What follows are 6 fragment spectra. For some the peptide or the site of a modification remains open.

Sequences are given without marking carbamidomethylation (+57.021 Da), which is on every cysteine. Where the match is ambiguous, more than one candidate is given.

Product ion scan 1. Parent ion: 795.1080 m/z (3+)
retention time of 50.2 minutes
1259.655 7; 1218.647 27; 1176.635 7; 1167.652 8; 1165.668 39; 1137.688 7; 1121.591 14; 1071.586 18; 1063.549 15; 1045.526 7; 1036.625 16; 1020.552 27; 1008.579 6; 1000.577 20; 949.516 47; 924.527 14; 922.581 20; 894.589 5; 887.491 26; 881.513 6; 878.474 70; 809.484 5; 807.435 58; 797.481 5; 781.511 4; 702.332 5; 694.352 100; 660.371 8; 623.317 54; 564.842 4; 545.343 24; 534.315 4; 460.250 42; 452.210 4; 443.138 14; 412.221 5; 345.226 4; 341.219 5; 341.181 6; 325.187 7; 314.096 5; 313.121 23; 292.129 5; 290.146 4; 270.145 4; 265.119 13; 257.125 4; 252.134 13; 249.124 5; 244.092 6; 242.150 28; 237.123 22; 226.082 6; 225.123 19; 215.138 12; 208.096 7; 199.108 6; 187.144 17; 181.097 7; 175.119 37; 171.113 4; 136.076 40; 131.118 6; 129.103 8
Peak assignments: 136.076 [immonium Y] | 171.113 [int. GL] | 175.119 [y1+] | 181.097 [int. PT-H2O] | 199.108 [int. PT] | 226.082 [int. NE-H2O] | 244.092 [int. NE] | 252.134 [int. PTA-H2O] | 270.145 [int. PTA] | 290.146 [y2+] | 292.129 [int. AYG] | 341.181 [int. PTAA] | 341.219 [int. IIN] | 412.221 [int. PTAAA] | 460.250 [y4+] | 623.317 [y5+] | 694.352 [y6+] | 807.435 [y7+] | 878.474 [y8+] | 894.589 [a8+] | 922.581 [b8+] | 949.516 [y9+] | 1020.552 [y10+] | 1036.625 [b9+] | 1121.591 [y11+] | 1165.668 [b10+] | 1218.647 [y12+]
Possible identities:
- (+43.01)-GLNVLRIINEPTAAAIAYGLDR (prob. 0.99)
PTMs: carbamylation on the N-terminus

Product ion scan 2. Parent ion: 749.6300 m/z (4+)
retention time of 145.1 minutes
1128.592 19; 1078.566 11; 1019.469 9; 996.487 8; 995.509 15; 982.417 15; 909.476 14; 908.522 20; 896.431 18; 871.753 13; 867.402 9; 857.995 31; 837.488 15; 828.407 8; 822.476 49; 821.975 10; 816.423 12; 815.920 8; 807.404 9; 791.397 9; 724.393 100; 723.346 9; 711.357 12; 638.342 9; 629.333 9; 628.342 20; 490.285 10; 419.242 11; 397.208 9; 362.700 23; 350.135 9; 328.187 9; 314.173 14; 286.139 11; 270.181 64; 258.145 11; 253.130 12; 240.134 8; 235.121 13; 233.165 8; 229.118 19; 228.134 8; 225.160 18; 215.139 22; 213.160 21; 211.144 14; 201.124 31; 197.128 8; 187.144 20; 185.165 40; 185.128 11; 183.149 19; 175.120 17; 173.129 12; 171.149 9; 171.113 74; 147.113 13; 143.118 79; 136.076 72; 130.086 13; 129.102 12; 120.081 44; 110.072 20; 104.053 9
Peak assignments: 104.053 [immonium M] | 110.072 [immonium H] | 136.076 [immonium Y] | 143.118 [a2+] | 171.113 [b2+] | 173.129 [int. VT-CO] | 175.120 [y1+] | 183.149 [int. PI-CO] | 185.128 [int. AL] | 185.165 [int. IV-CO] | 197.128 [int. VP] | 201.124 [int. VT] | 211.144 [int. PI] | 213.160 [int. IV] | 229.118 [int. LD] | 235.121 [int. PH] | 240.134 [int. GVT-H2O] | 258.145 [int. GVT] | 270.181 [b3+] | 314.173 [y5++] | 328.187 [int. VLD] | 350.135 [int. YEG] | 362.700 [y6++] | 419.242 [y3+] | 490.285 [y4+] | 629.333 [y11++] | 723.346 [b15-NH3++] | 724.393 [y6+] | 807.404 [y14-NH3++] | 815.920 [y14++] | 816.423 [y14++ iso1] | 837.488 [y7+] | 871.753 [y24+++] | 908.522 [y8+] | 996.487 [b11-H2O+] | 1128.592 [y10+]
Possible identities:
- GIVLDSGDGVTHN(+0.98)VPIYEGYALPHAIMR (prob. 0.80)
- GIVLDSGDGVTHNVPIYEGYALPHAIMR picked at isotope +1 (prob. 0.10)
A deamidated peptide is hard to tell from a heavier isotope of the unmodified one.

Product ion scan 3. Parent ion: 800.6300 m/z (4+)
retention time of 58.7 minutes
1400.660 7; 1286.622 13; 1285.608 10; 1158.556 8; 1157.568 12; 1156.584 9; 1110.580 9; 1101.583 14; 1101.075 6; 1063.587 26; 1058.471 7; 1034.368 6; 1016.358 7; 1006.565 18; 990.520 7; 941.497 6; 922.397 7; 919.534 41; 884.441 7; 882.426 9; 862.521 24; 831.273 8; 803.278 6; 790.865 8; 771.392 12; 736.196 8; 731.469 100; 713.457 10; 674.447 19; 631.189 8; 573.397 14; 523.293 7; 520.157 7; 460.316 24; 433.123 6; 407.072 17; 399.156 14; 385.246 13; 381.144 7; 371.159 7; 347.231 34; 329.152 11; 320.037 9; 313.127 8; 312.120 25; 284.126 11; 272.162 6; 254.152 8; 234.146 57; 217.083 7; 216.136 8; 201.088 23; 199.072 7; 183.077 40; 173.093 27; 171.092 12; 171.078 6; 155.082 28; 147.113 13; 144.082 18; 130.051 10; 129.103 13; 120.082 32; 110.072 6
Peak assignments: 110.072 [immonium H] | 120.082 [immonium F] | 129.103 [y1-H2O+] | 147.113 [y1+] | 199.072 [b2-H2O+] | 216.136 [y2-H2O+] | 217.083 [b2+] | 234.146 [y2+] | 254.152 [int. GTL-H2O] | 272.162 [int. GTL] | 347.231 [y3+] | 385.246 [int. GTLL] | 460.316 [y4+] | 523.293 [y11-H2O++] | 573.397 [y5+] | 674.447 [y6+] | 713.457 [y7-H2O+] | 731.469 [y7+] | 919.534 [y9+] | 1006.565 [y10+] | 1063.587 [y11+] | 1101.075 [y23-H2O++] | 1101.583 [y23-H2O++ iso1]
Possible identities:
- SESCDCLQGFQLTHSLGGGTGSGMGTLLISK picked at isotope +1 (prob. 0.60)
- SESCDCLQGFQ(+0.98)LTHSLGGGTGSGMGTLLISK (prob. 0.25)
- SESCDCLQ(+0.98)GFQLTHSLGGGTGSGMGTLLISK (prob. 0.05)

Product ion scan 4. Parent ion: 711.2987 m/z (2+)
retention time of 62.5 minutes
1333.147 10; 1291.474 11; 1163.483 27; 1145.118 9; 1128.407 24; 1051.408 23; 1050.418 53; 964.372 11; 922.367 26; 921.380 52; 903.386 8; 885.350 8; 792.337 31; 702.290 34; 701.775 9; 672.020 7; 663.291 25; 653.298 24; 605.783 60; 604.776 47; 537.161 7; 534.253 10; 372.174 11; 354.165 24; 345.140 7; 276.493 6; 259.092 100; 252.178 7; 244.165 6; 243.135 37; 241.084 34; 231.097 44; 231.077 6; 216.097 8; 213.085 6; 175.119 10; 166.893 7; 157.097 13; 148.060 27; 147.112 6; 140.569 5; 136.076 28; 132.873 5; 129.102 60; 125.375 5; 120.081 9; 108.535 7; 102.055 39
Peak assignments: 102.055 [immonium E] | 129.102 [y1-H2O+] | 147.112 [y1+] | 534.253 [y4+] | 663.291 [y5+] | 702.290 [prec-H2O++] | 792.337 [y6+] | 921.380 [y7+] | 1050.418 [y8+] | 1163.483 [y9+]
Possible identities:
- (+43.01)-SQIEEEEEEEK (prob. 0.99)
PTMs: carbamylation on the N-terminus

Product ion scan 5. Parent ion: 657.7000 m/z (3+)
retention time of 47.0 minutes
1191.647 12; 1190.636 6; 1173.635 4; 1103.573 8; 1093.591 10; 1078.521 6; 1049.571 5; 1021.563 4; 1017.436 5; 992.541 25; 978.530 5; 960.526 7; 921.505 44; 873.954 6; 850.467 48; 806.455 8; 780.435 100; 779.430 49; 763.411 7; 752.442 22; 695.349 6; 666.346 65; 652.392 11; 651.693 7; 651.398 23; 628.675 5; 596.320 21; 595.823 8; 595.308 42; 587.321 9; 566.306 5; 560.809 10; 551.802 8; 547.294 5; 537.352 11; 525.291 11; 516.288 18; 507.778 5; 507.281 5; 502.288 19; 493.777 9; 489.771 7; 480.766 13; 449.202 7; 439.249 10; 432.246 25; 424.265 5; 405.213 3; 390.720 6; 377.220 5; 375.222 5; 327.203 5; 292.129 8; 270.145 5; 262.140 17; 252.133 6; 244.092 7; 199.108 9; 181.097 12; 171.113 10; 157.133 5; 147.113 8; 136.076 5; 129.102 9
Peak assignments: 129.102 [y1-H2O+] | 136.076 [immonium Y] | 147.113 [y1+] | 171.113 [int. GL] | 181.097 [int. PT-H2O] | 199.108 [int. PT] | 244.092 [int. NE] | 252.133 [int. PTA-H2O] | 262.140 [y2+] | 270.145 [int. PTA] | 292.129 [int. AYG] | 327.203 [int. AAAI] | 375.222 [y3+] | 405.213 [int. IAYG] | 432.246 [y4+] | 449.202 [int. YGLD] | 547.294 [y11++] | 595.308 [y5+] | 595.823 [y12++] | 651.693 [prec-H2O+++] | 666.346 [y6+] | 779.430 [y7+] | 850.467 [y8+] | 921.505 [y9+] | 992.541 [y10+] | 1093.591 [y11+] | 1190.636 [y12+]
Possible identities:
- (+42.01)-LRIINEPTAAAIAYGLDK (prob. 0.99)
PTMs: acetylation on the N-terminus

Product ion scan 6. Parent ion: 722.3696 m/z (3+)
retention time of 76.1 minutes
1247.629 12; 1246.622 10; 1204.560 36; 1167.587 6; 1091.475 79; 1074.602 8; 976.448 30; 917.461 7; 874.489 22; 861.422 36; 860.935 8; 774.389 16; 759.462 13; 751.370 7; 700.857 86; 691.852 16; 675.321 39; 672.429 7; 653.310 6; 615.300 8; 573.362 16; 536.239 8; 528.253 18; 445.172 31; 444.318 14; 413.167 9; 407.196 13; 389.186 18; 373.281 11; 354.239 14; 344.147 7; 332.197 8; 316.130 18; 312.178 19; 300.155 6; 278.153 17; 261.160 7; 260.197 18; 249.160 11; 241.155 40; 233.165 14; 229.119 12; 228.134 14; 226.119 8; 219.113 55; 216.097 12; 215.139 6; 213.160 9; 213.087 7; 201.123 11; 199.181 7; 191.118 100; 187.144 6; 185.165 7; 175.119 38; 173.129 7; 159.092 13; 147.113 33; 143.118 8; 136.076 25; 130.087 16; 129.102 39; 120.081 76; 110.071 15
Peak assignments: 120.081 [immonium F] | 129.102 [y1-H2O+] | 130.087 [y1-NH3+] | 147.113 [y1+] | 187.144 [y3++] | 191.118 [a2+] | 219.113 [b2+] | 260.197 [y2+] | 300.155 [int. VEA] | 332.197 [b3+] | 373.281 [y3+] | 444.318 [y4+] | 573.362 [y5+] | 672.429 [y6+] | 759.462 [y7+] | 874.489 [y8+] | 917.461 [y17++] | 1074.602 [y10+]
Possible identities:
- AFLNTEDKGDSLDSVEALIK (prob. 0.99)
PTMs: none

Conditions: Taxonomy: Homo sapiens. The method of fragmentation was HCD.